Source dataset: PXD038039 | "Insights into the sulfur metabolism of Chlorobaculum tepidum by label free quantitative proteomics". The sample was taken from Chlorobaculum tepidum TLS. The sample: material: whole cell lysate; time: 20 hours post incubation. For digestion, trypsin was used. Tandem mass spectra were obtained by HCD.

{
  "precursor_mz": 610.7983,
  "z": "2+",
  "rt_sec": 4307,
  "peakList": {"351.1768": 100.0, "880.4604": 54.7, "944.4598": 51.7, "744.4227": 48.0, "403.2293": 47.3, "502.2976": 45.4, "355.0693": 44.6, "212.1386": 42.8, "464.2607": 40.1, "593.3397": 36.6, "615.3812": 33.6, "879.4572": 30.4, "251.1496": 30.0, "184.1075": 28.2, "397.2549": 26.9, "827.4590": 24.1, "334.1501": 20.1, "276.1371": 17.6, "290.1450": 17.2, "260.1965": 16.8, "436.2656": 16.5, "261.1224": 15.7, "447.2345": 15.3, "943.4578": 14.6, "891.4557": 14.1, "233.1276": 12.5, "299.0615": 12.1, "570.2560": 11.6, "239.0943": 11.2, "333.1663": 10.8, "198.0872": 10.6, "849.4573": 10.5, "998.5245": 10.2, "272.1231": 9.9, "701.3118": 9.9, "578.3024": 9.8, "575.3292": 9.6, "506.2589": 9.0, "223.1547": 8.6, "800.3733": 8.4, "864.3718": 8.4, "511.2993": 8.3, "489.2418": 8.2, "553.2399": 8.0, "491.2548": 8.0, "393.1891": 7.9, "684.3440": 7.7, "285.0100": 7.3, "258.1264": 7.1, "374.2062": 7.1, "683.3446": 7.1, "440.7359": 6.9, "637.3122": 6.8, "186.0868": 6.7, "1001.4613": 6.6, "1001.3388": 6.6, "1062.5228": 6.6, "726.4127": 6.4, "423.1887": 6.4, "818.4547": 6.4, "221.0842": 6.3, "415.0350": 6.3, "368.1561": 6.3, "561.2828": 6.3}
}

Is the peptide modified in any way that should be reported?
Yes. On the peptide: oxidation on M5.

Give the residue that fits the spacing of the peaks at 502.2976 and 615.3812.
The gap is 113.0836, which matches leucine or isoleucine (L/I), residue mass 113.0841.

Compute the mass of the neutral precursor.
It is 1219.582 Da, since (m/z − 1.00728) × 2 gives that value.

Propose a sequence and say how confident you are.
GTGNM(ox)ELVLDR (0.99)

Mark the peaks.
744.42 -> y6, 403.23 -> y3, 502.30 -> y4, 615.38 -> y5, 827.46 -> y7-CH4SO, 290.15 -> y2, 891.46 -> y7, 198.09 -> b3-H2O, 998.52 -> y9-CH4SO, 1062.52 -> y9, 726.41 -> y6-H2O
Another precursor seems to contribute: M(ox)KPYIFM(ox)EK (2+), giving 276.14 -> b2, 423.19 -> y3, 570.26 -> y4, 683.34 -> y5, 943.46 -> y7